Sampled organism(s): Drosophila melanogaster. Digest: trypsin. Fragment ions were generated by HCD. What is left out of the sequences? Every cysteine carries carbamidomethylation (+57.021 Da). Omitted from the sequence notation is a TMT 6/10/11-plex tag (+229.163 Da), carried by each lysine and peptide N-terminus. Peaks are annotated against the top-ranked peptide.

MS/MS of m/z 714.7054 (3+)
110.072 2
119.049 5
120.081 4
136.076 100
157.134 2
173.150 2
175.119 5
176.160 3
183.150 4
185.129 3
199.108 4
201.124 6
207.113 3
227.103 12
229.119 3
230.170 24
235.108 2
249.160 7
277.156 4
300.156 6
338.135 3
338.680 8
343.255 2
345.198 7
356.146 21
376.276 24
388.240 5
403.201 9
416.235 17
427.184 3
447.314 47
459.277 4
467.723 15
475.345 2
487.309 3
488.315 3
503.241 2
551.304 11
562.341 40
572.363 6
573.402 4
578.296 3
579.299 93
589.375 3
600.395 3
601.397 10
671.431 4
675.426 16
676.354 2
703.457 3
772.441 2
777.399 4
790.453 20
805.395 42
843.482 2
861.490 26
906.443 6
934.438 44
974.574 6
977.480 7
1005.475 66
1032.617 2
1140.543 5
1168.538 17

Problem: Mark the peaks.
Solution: 376.28 y1 +K, 447.31 y2 +A, 562.34 y3 +D, 675.43 y4 +L, 790.45 y5 +D, 861.49 y6 +A, 974.57 y7 +I, 345.20 b1 +D, 416.24 b2 +A, 579.30 b3 +Y, 676.35 b4 +P, 805.40 b5 +E, 934.44 b6 +E, 1005.48 b7 +A, 1168.54 b8 +Y, 772.44 y5-H2O, 843.48 y6-H2O, 388.24 a2, 551.30 a3, 777.40 a5, 906.44 a6, 977.48 a7, 1140.54 a8, 157.13 int(IA-CO), 185.13 int(IA), 199.11 int(PE-CO), 201.12 int(DL-CO), 207.11 int(AY-CO), 227.10 int(PE), 229.12 int(DL), 235.11 int(AY), 249.16 int(YI-CO), 277.16 int(YI), 300.16 int(IAD), 338.14 int(PEE-H2O), 356.15 int(PEE), 427.18 int(PEEA), 136.08 imm(Y), 230.17 whole tag

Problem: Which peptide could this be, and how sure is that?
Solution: DAYPEEAYIADLDAK
Estimated confidence: very high
Next best: none close

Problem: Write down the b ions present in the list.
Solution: b1, b2, b3, b4, b5, b6, b7 and b8.

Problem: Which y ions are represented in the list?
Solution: y1, y2, y3, y4, y5, y6 and y7.